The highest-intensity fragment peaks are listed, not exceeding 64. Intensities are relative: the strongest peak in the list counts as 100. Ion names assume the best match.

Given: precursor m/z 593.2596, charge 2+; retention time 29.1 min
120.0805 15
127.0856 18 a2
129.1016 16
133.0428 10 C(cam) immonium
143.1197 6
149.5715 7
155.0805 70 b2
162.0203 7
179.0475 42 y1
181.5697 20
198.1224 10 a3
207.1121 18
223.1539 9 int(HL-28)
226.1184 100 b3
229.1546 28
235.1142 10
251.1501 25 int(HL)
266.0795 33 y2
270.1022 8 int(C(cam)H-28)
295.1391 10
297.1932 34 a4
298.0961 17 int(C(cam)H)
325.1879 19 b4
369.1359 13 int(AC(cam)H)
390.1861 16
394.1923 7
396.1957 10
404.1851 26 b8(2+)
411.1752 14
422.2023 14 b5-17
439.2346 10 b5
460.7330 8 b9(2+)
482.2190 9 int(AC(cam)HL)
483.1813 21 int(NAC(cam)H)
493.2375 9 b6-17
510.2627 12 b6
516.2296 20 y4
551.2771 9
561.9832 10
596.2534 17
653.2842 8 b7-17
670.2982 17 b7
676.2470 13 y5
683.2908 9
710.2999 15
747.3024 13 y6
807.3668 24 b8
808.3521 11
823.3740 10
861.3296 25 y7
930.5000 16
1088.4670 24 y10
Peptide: PGAVNAC(cam)HLSC(cam)
How sure: 99%
Calculated mass: 1184.5067 Da | Precursor mass error: -1.7 ppm | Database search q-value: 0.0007 | Source protein: Lysozyme C (LYZ, P61626) | Observed mass: 1184.505 Da | Order taken from the database: none

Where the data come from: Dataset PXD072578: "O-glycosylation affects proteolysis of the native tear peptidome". Sample source (organism): Homo sapiens. Sample details: material: tear fluid; extract: endogenous peptides (10 kDa filtrate). These peptides were analyzed without prior protease digestion. Mass spectrometer: Orbitrap Eclipse. Fragmentation method: HCD.